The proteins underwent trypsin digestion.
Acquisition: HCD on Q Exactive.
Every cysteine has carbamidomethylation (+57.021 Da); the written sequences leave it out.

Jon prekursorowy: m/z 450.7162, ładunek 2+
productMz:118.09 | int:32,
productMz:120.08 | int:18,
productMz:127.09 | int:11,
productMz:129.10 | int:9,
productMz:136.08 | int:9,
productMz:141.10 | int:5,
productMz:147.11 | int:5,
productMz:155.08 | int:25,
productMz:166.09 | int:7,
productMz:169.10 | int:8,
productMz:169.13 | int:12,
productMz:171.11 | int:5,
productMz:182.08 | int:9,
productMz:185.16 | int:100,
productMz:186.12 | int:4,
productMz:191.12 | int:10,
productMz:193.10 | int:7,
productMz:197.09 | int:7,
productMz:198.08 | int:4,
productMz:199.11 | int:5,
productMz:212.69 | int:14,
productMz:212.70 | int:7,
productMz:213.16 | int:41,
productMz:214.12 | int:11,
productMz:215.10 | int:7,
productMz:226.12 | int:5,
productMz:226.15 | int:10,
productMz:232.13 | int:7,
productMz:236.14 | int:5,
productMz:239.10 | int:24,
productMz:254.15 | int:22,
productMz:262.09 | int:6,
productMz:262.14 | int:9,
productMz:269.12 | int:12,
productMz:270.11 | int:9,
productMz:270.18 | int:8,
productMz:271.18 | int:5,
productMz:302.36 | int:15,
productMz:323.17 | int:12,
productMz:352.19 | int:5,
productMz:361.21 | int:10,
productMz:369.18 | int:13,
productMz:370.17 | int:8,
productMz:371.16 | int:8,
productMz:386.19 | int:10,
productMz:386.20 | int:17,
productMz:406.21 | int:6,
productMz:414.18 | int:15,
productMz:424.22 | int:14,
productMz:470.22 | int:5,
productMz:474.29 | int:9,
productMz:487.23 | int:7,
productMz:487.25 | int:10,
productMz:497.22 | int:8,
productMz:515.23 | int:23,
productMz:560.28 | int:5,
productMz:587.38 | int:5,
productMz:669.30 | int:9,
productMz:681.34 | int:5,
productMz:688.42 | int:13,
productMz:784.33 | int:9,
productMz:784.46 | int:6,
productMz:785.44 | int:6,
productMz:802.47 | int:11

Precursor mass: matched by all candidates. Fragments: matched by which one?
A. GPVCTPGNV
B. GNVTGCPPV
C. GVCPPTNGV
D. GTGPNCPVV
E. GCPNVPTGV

Candidate A.

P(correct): 99%
What each peak is: 118.09 y1; 155.08 b2; 515.23 b5; 254.15 b3; 386.20 y4; 414.18 b4; 369.18 y4-NH3; 269.12 PGN internal; 214.12 y2-H2O; 127.09 a2; 487.25 y5; 386.19 a4; 226.15 a3; 669.30 b7; 370.17 TPGN internal; 497.22 b5-H2O; 487.23 a5; 215.10 y2-NH3; 232.13 y2; 470.22 y5-NH3; 236.14 b3-H2O